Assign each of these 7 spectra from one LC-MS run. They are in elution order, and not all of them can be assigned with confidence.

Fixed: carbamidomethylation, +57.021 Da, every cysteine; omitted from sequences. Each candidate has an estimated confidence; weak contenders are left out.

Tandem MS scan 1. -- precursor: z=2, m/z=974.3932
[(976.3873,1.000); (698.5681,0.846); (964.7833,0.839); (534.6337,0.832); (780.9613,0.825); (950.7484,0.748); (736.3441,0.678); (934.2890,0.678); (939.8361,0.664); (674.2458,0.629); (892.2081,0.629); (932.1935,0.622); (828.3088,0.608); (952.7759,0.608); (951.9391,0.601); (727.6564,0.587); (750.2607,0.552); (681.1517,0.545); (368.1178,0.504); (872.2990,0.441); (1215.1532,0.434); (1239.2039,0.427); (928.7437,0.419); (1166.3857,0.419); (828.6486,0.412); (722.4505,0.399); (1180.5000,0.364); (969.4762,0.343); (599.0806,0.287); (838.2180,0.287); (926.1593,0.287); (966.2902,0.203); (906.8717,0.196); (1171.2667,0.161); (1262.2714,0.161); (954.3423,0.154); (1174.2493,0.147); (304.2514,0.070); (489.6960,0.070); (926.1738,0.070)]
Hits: no peptide assigned

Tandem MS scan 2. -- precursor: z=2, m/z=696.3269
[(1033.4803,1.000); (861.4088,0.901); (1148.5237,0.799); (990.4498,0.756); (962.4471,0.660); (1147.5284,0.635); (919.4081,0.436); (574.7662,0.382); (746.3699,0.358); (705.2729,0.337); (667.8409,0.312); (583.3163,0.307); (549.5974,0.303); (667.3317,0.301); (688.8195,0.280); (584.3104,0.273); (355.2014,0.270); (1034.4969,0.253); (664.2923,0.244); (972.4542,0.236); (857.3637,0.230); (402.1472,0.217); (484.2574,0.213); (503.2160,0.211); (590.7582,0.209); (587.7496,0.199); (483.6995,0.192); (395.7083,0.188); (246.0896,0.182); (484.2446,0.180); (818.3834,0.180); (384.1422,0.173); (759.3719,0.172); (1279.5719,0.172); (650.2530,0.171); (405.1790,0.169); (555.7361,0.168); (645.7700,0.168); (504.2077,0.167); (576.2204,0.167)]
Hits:
1) LMNADGTTLQDGR (65%)
Fragment assignments:
395.7083  y7++
962.4471  y9 +DG
1033.4803  y10 +A
1147.5284  y11 +N
1148.5237  y11 isotope

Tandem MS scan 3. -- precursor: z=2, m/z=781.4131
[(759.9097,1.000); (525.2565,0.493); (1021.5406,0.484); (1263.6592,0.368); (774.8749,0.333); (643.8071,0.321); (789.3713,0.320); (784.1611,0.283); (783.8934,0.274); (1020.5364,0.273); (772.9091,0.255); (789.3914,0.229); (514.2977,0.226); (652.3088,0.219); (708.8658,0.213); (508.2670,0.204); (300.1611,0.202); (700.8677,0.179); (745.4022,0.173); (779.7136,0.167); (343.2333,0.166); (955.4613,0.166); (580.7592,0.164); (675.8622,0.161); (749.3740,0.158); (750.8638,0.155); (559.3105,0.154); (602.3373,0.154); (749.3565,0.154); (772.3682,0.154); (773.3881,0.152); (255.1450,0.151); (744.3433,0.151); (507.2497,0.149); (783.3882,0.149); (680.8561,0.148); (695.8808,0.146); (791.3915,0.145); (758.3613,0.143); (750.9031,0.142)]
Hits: unassigned

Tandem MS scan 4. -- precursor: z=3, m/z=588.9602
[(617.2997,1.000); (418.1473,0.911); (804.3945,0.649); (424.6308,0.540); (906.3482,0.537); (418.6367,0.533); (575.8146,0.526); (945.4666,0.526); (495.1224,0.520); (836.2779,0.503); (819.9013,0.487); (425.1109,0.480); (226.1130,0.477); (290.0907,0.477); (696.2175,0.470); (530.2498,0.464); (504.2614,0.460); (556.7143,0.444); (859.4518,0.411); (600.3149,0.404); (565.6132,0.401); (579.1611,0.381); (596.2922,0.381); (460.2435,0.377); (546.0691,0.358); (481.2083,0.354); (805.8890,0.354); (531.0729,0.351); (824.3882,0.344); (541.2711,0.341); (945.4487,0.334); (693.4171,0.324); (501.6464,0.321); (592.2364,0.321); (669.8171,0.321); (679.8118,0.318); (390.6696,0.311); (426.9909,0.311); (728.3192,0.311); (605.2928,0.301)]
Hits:
1) KNLAEEYLHYLSER (50%)
Fragment assignments:
804.3945  y6
605.2928  y9++ +EYL
669.8171  y10++ +E
596.2922  y9-H2O++
541.2711  b9-NH3++

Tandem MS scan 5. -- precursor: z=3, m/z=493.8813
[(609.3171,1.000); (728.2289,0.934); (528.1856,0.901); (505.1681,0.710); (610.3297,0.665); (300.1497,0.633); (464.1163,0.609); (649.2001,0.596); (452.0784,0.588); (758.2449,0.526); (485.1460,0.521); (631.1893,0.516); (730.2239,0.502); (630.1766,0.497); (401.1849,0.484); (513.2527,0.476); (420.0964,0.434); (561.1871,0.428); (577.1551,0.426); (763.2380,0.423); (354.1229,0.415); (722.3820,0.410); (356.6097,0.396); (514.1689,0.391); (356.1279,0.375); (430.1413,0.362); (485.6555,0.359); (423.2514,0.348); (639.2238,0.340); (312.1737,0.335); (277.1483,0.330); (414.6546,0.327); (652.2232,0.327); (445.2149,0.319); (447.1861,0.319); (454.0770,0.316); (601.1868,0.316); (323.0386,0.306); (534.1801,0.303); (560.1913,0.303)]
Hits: no confident match

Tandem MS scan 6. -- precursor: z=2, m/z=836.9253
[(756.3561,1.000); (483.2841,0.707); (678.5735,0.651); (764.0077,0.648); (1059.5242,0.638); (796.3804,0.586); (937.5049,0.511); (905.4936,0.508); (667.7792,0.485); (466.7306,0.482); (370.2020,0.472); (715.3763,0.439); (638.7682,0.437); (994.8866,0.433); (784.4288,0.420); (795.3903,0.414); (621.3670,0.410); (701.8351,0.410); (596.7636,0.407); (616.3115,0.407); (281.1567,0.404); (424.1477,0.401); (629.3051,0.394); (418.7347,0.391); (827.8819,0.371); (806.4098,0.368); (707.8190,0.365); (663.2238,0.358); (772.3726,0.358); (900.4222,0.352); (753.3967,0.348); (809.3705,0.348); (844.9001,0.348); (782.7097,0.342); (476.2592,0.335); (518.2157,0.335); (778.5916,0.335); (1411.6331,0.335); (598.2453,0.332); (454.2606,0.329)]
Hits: none found

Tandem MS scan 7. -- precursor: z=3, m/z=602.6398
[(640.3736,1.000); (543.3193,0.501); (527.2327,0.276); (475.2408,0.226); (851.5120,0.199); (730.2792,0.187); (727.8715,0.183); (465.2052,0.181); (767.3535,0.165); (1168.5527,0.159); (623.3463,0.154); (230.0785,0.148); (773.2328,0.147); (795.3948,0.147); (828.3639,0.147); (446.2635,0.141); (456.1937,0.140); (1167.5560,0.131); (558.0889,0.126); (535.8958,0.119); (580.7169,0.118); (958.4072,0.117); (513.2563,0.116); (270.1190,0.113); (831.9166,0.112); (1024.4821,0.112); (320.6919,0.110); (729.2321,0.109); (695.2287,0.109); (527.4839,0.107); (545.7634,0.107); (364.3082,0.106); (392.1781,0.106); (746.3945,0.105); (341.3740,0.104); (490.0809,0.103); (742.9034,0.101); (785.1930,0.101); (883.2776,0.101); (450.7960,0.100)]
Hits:
1) EAMNKQPAGFREGITR isolated at M+1 (35%)
Fragment assignments:
446.2635  y4

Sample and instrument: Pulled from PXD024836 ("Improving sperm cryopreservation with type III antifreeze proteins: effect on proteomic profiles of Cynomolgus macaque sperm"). Conditions of this sample: organism: Macaca fascicularis; material: sperm. Digestion was done with trypsin. Which instrument? timsTOF Pro.